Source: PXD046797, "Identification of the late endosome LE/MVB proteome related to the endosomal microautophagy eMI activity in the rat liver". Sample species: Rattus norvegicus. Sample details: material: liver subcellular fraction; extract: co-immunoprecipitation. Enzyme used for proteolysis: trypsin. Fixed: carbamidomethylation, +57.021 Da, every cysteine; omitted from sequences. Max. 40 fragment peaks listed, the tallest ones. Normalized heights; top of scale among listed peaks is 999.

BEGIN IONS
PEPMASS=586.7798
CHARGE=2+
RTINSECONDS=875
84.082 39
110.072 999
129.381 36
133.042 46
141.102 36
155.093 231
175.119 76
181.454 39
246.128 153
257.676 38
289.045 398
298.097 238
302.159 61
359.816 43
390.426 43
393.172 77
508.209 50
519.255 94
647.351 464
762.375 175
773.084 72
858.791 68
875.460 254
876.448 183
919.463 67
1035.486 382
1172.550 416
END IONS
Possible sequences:
#1 HCIDKSQER [99%]
Modified residues: only the fixed ones
Bond coverage: 6 of 8
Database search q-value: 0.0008
From protein: Argininosuccinate synthase (Ass1, P09034)
Organism: Rattus norvegicus
Assignments:
* 84.082 = Imm-K-NH3
* 110.072 = Imm-H
* 133.042 = Imm-C(cam)
* 175.119 = y1
* 298.097 = b2
* 393.172 = b3-H2O
* 519.255 = y4
* 647.351 = y5
* 762.375 = y6
* 875.460 = y7
* 1035.486 = y8
* 1172.550 = precursor